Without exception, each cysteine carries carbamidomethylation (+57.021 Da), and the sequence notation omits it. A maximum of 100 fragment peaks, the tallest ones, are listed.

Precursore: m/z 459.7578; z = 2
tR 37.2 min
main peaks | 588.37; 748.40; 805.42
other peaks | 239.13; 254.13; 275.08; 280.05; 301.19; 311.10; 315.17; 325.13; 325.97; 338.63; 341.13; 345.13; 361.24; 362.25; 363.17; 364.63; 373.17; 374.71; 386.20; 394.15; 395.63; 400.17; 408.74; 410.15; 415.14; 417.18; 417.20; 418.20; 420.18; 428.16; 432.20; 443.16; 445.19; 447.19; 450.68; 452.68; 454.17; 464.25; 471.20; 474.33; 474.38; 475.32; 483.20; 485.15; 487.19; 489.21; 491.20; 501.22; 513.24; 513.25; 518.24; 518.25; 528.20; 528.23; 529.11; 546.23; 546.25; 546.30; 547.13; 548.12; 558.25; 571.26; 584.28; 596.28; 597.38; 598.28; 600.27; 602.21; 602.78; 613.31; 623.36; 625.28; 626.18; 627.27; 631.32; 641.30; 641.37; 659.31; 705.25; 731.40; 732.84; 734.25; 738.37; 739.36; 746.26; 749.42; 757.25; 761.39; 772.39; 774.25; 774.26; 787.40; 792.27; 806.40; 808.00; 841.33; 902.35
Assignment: IGCNLTIK
Probability correct: 0.99
PTMs: only the fixed ones
Formula: C39H71N11O12S
Theoretical neutral mass: 917.5004 Da
Mass error: +0.7 ppm
Bond coverage: 7 of 7
From protein: TonB-linked outer membrane protein, SusC/RagA family (SAMN05444388_103393, A0A1M5LAZ5)
Location: 1079-1086
Organism: Flavobacterium johnsoniae
Measured neutral mass: 917.501 Da
Termini: one end was not made by the enzyme
Order taken from the database: none
Matched peaks:
805.42	y7
748.40	y6
588.37	y5
787.40	y7-H2O
361.24	y3
641.30	b6-H2O
445.19	b4
489.21	int. CNLT
374.71	y6++
659.31	b6
772.39	b7
428.16	b4-NH3
631.32	a6
474.33	y4

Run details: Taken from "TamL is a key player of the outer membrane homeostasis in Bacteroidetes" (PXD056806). The material is from Flavobacterium johnsoniae. Sample details: medium: CYE medium. Digestion was done with trypsin. Instrument | timsTOF Pro.